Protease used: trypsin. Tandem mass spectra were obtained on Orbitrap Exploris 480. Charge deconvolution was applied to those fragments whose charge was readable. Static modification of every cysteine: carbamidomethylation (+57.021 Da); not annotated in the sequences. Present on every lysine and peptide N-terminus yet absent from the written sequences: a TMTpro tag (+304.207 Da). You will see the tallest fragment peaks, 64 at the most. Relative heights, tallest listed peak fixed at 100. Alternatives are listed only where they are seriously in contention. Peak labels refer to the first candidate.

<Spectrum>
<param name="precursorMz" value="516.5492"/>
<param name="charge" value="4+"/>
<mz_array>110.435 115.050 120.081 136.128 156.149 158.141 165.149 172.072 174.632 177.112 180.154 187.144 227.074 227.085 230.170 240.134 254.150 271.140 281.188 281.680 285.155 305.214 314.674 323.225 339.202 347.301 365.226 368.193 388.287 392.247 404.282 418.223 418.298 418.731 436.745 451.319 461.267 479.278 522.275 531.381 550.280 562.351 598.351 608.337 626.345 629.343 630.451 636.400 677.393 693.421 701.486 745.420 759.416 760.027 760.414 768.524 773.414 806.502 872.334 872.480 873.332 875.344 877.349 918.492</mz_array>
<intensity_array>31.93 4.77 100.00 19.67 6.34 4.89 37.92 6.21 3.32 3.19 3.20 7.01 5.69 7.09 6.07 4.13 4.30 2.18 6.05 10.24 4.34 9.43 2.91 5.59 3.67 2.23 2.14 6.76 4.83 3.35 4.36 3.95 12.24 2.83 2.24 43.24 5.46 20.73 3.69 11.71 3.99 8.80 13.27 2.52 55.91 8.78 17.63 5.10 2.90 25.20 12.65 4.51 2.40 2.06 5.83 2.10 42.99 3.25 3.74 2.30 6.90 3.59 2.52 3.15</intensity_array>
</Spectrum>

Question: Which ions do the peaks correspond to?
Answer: 451.319: y1 +K, 636.400: y3 +GQ, 693.421: y4 +G, 806.502: y5 +L, 392.247: b1 +S, 479.278: b2 +S, 626.345: b3 +F, 773.414: b4 +F, 872.480: b5 +V, 562.351: y2-NH3, 281.680: y2-NH3++, 461.267: b2-H2O, 608.337: b3-H2O, 598.351: a3, 745.420: a4, 115.050: internal GG, 172.072: internal NG, 271.140: internal VNG, 285.155: internal NGL, 120.081: immonium F, 305.214: whole tag

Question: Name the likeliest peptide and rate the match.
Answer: SSFFVNGLTLGGQK
Est. probability: 99%